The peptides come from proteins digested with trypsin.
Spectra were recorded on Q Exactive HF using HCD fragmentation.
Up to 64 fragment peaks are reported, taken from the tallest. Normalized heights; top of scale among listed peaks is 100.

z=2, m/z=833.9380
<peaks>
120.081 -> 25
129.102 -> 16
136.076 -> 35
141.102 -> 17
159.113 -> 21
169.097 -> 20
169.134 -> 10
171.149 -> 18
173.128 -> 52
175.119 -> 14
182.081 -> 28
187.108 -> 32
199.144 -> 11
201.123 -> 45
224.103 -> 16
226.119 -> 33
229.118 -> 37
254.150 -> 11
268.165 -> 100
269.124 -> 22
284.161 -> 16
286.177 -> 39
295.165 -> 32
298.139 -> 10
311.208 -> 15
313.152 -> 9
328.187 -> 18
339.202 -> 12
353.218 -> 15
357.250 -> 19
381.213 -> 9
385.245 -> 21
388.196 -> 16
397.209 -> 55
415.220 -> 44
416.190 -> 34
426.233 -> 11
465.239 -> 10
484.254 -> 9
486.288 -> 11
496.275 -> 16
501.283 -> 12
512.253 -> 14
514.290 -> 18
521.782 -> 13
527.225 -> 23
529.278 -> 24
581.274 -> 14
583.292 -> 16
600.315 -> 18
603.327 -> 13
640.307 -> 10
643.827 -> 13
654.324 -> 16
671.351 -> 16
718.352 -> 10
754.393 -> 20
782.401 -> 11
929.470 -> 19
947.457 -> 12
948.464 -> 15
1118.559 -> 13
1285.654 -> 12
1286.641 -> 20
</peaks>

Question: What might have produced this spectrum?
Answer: VSVVEPGNFIAATSLY (prob. 99%)

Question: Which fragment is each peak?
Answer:
  120.081 imm F
  136.076 imm Y
  159.113 a2
  169.097 b2-18
  182.081 y1
  187.108 b2
  268.165 b3-18
  269.124 int(PGN)
  286.177 b3
  295.165 y2
  328.187 int(VVE)
  357.250 a4
  385.245 b4
  415.220 int(SVVE)
  416.190 int(PGNF)
  465.239 y4-18
  496.275 b5-18
  514.290 b5
  529.278 int(PGNFI)
  600.315 int(PGNFIA)
  782.401 b8
  929.470 b9

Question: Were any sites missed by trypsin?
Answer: Count: 0.

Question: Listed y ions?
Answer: y1 and y2.